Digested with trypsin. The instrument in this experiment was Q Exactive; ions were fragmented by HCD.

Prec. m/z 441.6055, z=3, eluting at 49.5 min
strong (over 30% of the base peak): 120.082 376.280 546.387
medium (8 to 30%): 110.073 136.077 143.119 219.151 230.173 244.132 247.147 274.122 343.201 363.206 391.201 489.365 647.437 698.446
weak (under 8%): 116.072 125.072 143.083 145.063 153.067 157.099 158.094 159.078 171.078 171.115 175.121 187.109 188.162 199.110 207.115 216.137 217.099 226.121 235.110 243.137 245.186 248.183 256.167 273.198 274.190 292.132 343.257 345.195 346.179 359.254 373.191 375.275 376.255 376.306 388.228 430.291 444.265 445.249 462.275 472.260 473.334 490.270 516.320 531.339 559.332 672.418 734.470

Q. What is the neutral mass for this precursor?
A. That works out to 1321.795 Da: (m/z − 1.00728) × 3.

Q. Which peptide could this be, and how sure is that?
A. VFSGVVSTGLK[TMT6plex]
Certainty: firm, 99%

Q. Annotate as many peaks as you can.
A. 120.082 is imm F; 143.119 is int GL-CO; 145.063 is int SG; 157.099 is int GV; 159.078 is int TG; 171.115 is int GL; 187.109 is int VS; 207.115 is int FS-CO; 217.099 is int FS-H2O; 219.151 is a_2; 226.121 is int SGV-H2O; 230.173 is whole tag; 235.110 is int FS; 244.132 is int SGV; 245.186 is y_2²⁺; 247.147 is b_2; 256.167 is int GVV; 274.122 is int FSG-H2O; 292.132 is int FSG; 343.201 is int SGVV; 359.254 is y_1-NH3; 363.206 is a_4; 373.191 is b_4-H2O; 376.280 is y_1; 391.201 is b_4; 462.275 is a_5; 472.260 is b_5-H2O; 489.365 is y_2; 490.270 is b_5; 546.387 is y_3; 647.437 is y_4; 734.470 is y_5

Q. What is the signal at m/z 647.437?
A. mz=647.437; ion=y_4; description=the last 4 residues (TGLK), charge 1+

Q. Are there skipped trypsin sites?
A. None were missed.